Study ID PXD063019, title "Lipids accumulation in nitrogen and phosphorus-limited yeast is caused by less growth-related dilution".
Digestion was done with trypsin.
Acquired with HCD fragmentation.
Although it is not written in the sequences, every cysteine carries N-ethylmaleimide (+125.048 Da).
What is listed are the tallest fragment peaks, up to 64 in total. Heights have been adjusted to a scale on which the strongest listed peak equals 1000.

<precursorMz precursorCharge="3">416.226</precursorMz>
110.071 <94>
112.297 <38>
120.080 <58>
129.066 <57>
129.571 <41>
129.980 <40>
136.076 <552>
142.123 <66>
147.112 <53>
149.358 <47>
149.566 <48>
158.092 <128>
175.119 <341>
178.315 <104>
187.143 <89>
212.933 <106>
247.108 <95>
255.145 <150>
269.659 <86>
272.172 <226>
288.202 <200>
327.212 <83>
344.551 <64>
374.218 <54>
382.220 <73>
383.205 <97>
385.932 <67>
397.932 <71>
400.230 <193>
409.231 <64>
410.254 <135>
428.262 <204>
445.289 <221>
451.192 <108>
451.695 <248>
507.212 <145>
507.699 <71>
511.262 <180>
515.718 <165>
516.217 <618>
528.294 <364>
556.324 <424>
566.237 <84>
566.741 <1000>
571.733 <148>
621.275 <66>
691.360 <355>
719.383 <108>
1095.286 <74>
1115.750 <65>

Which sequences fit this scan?
RLGTQYQQPR
How sure: 0.99

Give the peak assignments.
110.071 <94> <n/a>
112.297 <38> <n/a>
120.080 <58> <n/a>
129.066 <57> <n/a>
129.571 <41> <n/a>
129.980 <40> <n/a>
136.076 <552> <imm(Y)>
142.123 <66> <n/a>
147.112 <53> <n/a>
149.358 <47> <n/a>
149.566 <48> <n/a>
158.092 <128> <y1-NH3>
175.119 <341> <y1>
178.315 <104> <n/a>
187.143 <89> <n/a>
212.933 <106> <n/a>
247.108 <95> <n/a>
255.145 <150> <y2-NH3>
269.659 <86> <b5-H2O 2+>
272.172 <226> <y2>
288.202 <200> <n/a>
327.212 <83> <b3>
344.551 <64> <n/a>
374.218 <54> <n/a>
382.220 <73> <y3-H2O>
383.205 <97> <y3-NH3>
385.932 <67> <n/a>
397.932 <71> <n/a>
400.230 <193> <y3>
409.231 <64> <n/a>
410.254 <135> <b4-H2O>
428.262 <204> <b4>
445.289 <221> <n/a>
451.192 <108> <n/a>
451.695 <248> <n/a>
507.212 <145> <n/a>
507.699 <71> <n/a>
511.262 <180> <y4-NH3>
515.718 <165> <n/a>
516.217 <618> <n/a>
528.294 <364> <y4>
556.324 <424> <b5>
566.237 <84> <n/a>
566.741 <1000> <n/a>
571.733 <148> <n/a>
621.275 <66> <n/a>
691.360 <355> <y5>
719.383 <108> <b6>
1095.286 <74> <n/a>
1115.750 <65> <n/a>

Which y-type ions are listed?
y1, y2, y3, y4 and y5.

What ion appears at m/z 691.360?
m/z 691.360 represents y5, namely the last 5 residues (YQQPR), charge 1+.

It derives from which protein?
Coatomer subunit alpha (RHTO0S_13e04566g, A0A061BGH0, Rhodotorula toruloides), residues 365 to 374; the same sequence is also encoded elsewhere (other genes: 2).

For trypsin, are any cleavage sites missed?
The chain stayed uncut after R1, which makes 1.